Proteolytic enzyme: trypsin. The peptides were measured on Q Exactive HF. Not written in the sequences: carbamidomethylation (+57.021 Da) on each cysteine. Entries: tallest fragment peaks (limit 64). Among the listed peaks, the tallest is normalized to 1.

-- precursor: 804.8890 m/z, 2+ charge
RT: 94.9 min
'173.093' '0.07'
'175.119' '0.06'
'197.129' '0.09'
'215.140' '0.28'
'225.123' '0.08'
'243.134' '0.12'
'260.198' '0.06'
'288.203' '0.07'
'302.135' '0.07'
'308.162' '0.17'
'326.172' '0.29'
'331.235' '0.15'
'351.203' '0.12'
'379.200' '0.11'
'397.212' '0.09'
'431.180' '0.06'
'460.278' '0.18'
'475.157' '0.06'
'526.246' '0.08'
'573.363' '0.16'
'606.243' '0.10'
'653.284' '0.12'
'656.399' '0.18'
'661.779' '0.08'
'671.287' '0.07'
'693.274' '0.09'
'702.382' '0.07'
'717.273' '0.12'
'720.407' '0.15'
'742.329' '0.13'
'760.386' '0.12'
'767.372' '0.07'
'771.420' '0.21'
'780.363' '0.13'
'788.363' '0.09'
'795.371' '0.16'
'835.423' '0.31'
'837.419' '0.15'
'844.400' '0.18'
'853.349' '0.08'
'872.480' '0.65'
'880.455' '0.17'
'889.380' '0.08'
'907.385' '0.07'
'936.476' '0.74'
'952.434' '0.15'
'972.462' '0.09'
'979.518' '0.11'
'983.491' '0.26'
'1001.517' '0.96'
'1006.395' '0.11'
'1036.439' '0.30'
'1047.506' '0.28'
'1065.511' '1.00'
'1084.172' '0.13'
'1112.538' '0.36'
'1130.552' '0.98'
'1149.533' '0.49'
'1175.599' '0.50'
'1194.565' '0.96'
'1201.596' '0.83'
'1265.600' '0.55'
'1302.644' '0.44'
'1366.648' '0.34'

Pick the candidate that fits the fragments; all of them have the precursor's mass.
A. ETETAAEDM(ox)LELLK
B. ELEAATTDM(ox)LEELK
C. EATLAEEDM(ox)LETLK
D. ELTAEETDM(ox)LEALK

Option D. Matched b and y ion counts: 1 for A, 3 for B, 4 for C and 13 for D.

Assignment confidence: 0.99
Fragment ions: 215.140 = a2; 225.123 = b2-H2O; 243.134 = b2; 260.198 = y2; 302.135 = int TAE; 326.172 = b3-H2O; 331.235 = y3; 397.212 = b4-H2O; 431.180 = int TAEE; 460.278 = y4; 526.246 = b5-H2O; 573.363 = y5; 656.399 = y6-CH4SO; 702.382 = y6-H2O; 720.407 = y6; 835.423 = y7; 872.480 = y8-CH4SO; 889.380 = b8; 936.476 = y8; 1001.517 = y9-CH4SO; 1047.506 = y9-H2O; 1065.511 = y9; 1194.565 = y10; 1201.596 = y11-CH4SO; 1265.600 = y11; 1302.644 = y12-CH4SO; 1366.648 = y12